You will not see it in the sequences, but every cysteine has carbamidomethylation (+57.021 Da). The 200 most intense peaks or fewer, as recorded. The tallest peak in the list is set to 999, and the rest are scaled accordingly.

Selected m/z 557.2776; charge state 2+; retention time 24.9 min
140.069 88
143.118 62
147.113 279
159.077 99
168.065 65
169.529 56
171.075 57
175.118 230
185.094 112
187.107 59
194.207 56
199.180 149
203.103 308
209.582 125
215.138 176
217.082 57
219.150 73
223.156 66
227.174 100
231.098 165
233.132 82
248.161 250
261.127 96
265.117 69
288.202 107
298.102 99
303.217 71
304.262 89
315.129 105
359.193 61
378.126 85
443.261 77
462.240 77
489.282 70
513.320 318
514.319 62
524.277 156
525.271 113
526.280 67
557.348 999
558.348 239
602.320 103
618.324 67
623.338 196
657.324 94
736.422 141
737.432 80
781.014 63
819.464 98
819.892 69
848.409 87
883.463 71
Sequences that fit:
  TEM(+15.99)IVFETK	near certain, 99%
Modifications: oxidation on M3
Calculated mass: 1112.5424 Da
Precursor error: -1.5 ppm
Matched intensity: 28%
Bond coverage: 6 of 8
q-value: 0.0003
Species: Homo sapiens
Assigned peaks: 147.11 -> y1 | 248.16 -> y2 | 524.28 -> y4 | 623.34 -> y5 | 736.42 -> y6 | 883.46 -> y7 | 231.10 -> b2 | 378.13 -> b3 | 359.19 -> y3-H2O | 819.46 -> y7-CH4SO | 203.10 -> a2 | 737.43 -> y6 13C

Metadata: The sample derives from Homo sapiens. Ejaculate split; centrifugation separated seminal plasma and PBS-washed spermatozoa. SDS lysis, 1D-gel concentration, in-gel trypsin digestion. Nano-LC (Ultimate 3000) on a Q Exactive HF Orbitrap, label-free shotgun. Recorded for this sample: material: spermatozoa; clinical group: healthy normozoospermic fertile. Protease used: trypsin. Instrument used: Q Exactive HF.